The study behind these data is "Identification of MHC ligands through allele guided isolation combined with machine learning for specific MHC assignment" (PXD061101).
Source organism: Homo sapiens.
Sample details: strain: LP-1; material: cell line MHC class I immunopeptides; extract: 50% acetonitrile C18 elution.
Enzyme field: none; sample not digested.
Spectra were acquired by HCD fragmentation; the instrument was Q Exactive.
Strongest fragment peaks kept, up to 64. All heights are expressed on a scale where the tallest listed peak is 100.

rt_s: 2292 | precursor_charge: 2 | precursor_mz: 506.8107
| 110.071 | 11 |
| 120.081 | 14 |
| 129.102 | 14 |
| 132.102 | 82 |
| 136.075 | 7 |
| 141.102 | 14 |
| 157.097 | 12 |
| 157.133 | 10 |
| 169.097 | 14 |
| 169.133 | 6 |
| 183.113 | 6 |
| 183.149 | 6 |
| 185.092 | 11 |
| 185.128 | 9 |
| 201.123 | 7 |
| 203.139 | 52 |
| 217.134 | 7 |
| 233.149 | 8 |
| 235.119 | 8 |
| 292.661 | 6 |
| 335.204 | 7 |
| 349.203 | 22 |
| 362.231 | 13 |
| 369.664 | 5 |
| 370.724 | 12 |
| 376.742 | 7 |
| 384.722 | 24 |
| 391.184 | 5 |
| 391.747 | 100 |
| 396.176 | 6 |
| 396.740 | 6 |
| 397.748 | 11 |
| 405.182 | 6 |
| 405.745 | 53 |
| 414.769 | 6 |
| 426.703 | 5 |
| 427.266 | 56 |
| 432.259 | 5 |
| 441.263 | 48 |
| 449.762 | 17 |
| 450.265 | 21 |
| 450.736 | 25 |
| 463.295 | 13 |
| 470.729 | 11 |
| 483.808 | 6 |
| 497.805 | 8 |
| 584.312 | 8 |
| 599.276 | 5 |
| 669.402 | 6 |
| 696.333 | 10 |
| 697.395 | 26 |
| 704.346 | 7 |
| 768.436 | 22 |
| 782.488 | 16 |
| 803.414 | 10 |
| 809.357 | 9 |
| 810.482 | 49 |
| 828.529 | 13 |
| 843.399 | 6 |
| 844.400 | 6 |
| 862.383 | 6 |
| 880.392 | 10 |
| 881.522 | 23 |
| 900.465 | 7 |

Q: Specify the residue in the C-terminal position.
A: Leucine or isoleucine (L/I)

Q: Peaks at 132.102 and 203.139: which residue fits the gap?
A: Observed 71.037, residue mass 71.037, matched to alanine (A).

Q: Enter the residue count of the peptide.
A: Length: 9 residues.

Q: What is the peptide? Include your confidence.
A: SPKRDLIAL
Reliability: very high
Also possible: nothing close

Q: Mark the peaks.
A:
y1: 132.102
a2: 157.097
b2: 185.092
y2-H2O: 185.128
y2: 203.139
b5++: 292.661
b6++: 349.203
b7-H2O++: 396.740
b7++: 405.745
y7++: 414.769
b8-H2O++: 432.259
b8++: 441.263
y8++: 463.295
precursor-H2O++: 497.805
b5: 584.312
a6: 669.402
b6: 697.395
a7: 782.488
b7: 810.482
y7: 828.529
b8: 881.522